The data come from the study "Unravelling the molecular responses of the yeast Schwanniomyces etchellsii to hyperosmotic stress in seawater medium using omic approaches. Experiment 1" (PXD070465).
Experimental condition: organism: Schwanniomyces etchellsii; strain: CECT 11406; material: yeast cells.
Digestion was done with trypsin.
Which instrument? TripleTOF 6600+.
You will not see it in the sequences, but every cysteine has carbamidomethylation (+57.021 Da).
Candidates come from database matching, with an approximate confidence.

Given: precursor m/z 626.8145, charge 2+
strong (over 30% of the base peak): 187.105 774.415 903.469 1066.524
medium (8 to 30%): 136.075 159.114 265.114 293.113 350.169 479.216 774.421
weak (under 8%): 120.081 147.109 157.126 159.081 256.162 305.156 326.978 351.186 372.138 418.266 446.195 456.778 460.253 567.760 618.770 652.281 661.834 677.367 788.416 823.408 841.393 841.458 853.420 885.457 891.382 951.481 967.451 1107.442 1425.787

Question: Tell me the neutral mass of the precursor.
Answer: 1251.614 Da, found by subtracting 1.00728 from the m/z and multiplying the difference by 2.

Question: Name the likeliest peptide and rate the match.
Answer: SVYEPMQTGLK
ID confidence: very high, 99%

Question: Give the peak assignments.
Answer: 418.27 -> y4; 677.37 -> y6; 774.42 -> y7; 903.47 -> y8; 1066.52 -> y9; 187.11 -> b2; 350.17 -> b3; 479.22 -> b4; 885.46 -> y8-H2O; 159.11 -> a2; 293.11 -> int(YE); 136.08 -> imm. Y